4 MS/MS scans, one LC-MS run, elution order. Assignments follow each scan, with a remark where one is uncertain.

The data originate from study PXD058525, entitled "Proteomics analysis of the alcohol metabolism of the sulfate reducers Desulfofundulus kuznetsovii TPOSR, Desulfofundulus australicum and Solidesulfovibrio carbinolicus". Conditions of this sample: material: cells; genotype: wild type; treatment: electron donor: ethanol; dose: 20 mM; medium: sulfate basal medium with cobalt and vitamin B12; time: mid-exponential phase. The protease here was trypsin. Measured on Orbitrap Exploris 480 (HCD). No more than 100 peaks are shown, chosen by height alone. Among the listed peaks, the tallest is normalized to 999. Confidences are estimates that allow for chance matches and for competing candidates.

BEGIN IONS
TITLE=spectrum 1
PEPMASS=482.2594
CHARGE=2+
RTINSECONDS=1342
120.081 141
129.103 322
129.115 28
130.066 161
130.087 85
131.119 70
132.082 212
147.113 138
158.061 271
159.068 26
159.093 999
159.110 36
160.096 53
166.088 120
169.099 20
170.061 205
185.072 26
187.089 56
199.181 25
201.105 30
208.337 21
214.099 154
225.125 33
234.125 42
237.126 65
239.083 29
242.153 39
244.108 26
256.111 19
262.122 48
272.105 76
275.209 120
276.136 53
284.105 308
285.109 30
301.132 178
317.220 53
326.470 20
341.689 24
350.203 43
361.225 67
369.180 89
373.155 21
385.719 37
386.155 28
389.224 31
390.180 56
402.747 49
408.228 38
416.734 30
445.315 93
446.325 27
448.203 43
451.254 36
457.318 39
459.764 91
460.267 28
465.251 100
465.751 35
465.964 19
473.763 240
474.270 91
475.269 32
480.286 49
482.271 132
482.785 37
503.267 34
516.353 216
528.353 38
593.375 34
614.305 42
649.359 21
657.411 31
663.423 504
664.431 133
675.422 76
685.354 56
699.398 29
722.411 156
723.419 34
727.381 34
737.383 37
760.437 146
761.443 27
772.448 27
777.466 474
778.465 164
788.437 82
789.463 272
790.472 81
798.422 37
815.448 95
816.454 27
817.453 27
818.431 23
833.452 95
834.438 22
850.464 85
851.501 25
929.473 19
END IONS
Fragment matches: 120.08 -> imm. F | 166.09 -> y_1 | 237.13 -> y_2 | 350.20 -> y_3 | 234.13 -> b_4++ | 614.31 -> b_5 | 798.42 -> b_7 | 727.38 -> b_6 | 699.40 -> a_6
First choice: KHSNFIAF
Reliability: 25%

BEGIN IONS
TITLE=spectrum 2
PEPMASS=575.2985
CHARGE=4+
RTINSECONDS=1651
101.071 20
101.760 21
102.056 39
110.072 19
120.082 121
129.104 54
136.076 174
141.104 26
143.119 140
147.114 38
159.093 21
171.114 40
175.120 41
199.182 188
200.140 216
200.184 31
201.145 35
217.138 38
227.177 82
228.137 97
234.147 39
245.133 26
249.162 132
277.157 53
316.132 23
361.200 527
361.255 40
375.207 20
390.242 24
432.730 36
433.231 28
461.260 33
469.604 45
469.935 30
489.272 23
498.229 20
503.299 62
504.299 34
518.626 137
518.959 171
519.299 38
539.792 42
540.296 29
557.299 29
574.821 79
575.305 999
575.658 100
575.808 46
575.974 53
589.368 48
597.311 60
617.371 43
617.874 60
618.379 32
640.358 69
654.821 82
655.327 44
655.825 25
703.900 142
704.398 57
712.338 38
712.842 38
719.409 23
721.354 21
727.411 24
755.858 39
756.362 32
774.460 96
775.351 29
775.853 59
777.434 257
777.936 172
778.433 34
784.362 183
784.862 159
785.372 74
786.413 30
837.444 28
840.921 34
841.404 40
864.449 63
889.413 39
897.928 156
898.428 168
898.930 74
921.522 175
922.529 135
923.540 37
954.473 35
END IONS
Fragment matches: 199.18 -> a_2 | 784.36 -> y_14++ | 136.08 -> imm. Y | 898.43 -> b_17++ 13C | 784.86 -> y_14++ 13C | 897.93 -> b_17++ | 228.14 -> internal-LGG | 654.82 -> y_11++ | 227.18 -> b_2 | 898.93 -> b_17++ 13C2 | 640.36 -> y_5 | 864.45 -> y_7 | 503.30 -> y_4 | 597.31 -> y_10++ | 775.85 -> y_14-NH3++ | 655.33 -> y_11++ 13C | 617.37 -> b_6 | 539.79 -> y_9++ | 175.12 -> y_1 | 755.86 -> y_13++ | 889.41 -> y_17-NH3++ | 712.34 -> y_12++ | 712.84 -> y_12++ 13C | 432.73 -> y_7++ | 954.47 -> b_18++ | 504.30 -> y_4 13C | 840.92 -> y_15++ | 618.38 -> b_6 13C | 756.36 -> y_13++ 13C | 200.18 -> a_2 13C | 540.30 -> y_9++ 13C | 775.35 -> y_14-H2O++ | 433.23 -> y_7++ 13C | 655.83 -> y_11++ 13C2 | 390.24 -> b_3 | 489.27 -> y_8++ | 101.07 -> imm. Q | 110.07 -> imm. H
First choice: IIYLGGLGSDDDTLSHHLQSR as its M+1 isotope
Reliability: 99%
Molecular formula: C99H157N29O34
Calculated monoisotopic mass: 2296.1448 Da
Bond coverage: 15 of 20
Protein match: DUF2867 domain-containing protein (C3Y92_16105, A0A4P6HR32)
Protein positions: 111-131

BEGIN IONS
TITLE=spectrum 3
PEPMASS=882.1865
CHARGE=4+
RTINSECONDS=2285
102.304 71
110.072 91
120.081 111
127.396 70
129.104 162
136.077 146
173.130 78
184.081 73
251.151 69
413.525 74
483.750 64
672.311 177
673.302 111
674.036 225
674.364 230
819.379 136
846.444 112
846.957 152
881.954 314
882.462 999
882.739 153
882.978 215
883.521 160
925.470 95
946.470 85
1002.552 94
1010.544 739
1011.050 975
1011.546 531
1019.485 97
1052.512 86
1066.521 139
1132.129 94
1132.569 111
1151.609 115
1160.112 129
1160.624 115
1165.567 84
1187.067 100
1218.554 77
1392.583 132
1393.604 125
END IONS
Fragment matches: 1011.05 -> y_20++ 13C | 1010.54 -> y_20++ | 1011.55 -> y_20++ 13C2 | 674.04 -> y_20+++ | 672.31 -> b_5 | 129.10 -> y_1-H2O | 136.08 -> imm. Y | 819.38 -> b_6 | 1392.58 -> b_13 | 1160.11 -> y_23++ | 1151.61 -> y_23-NH3++ | 120.08 -> imm. F | 110.07 -> imm. H | 251.15 -> b_2
First choice: HIEEYFSGGDAGEIPSVLKWGAEKSGMFGGVAAK as its M+1 isotope
Reliability: 60%

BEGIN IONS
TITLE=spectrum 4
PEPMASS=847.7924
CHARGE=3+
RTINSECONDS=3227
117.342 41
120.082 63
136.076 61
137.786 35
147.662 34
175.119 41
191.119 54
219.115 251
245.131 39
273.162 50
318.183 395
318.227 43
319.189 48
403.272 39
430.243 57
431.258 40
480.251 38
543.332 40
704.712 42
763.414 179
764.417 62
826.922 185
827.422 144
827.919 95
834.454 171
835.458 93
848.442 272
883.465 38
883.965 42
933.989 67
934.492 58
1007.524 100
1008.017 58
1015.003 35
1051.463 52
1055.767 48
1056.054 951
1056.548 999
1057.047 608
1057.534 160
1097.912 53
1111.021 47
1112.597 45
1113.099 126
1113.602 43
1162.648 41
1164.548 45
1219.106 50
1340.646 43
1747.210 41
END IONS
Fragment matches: 1056.55 -> y_20++ 13C | 1056.05 -> y_20++ | 1057.05 -> y_20++ 13C2 | 318.18 -> b_3 | 219.12 -> b_2 | 826.92 -> y_16++ | 763.41 -> y_7 | 834.45 -> y_8 | 827.42 -> y_16++ 13C | 1007.52 -> y_19++ | 827.92 -> y_16++ 13C2 | 835.46 -> y_8 13C | 933.99 -> y_18++ | 120.08 -> imm. F | 764.42 -> y_7 13C | 136.08 -> imm. Y | 934.49 -> y_18++ 13C | 430.24 -> y_4 | 191.12 -> a_2 | 319.19 -> b_3 13C | 1112.60 -> y_21++ | 883.97 -> y_17++ 13C | 175.12 -> y_1 | 543.33 -> y_5 | 245.13 -> internal-PF | 883.47 -> y_17++
First choice: FAVLPFTIPATDADLLAGYLPSAR and a sodium ion in place of a proton (+21.982 Da), position not fixed by the fragments
Reliability: 90%
Protein match: Lipoprotein (C3Y92_10755, A0A4P6HM36)
Protein positions: 50-73